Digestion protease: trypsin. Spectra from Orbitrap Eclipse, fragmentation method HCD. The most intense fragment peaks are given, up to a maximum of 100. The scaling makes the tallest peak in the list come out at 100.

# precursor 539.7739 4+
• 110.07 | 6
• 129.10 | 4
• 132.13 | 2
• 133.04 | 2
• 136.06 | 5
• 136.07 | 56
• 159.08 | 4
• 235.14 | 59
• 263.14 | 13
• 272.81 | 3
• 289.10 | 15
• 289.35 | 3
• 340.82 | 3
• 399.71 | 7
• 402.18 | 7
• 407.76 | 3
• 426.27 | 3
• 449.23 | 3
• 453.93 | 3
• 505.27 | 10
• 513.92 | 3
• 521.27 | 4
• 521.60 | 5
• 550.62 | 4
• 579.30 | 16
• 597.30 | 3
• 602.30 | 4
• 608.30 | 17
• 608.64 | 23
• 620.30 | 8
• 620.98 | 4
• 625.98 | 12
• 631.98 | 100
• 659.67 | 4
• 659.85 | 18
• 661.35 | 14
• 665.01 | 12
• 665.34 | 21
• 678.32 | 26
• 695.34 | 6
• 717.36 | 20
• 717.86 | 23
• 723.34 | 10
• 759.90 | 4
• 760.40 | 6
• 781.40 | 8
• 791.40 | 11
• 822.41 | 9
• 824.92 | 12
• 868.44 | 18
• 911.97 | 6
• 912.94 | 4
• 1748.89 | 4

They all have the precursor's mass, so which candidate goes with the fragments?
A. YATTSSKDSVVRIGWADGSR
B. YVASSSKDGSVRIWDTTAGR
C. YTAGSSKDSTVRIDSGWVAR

Select B (YVASSSKDGSVRIWDTTAGR). Count the b and y ions that match: 1 for A, 14 for B and 2 for C.

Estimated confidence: firm, 99%
Peaks accounted for:
136.07: Imm-Y
159.08: internal-AS
235.14: a2
263.14: b2
505.27: y5
521.27: y14^3
579.30: y16^3
602.30: y6-H2O
608.30: y17^3
608.64: y17^3 13C
620.30: y6
631.98: y18^3
659.85: y12^2
665.01: y19^3
665.34: y19^3 13C
717.36: y13^2
717.86: y13^2 13C
759.90: b14-H2O^2
760.40: b14-H2O^2 13C
781.40: y14^2
824.92: y15^2
868.44: y16^2
911.97: y17^2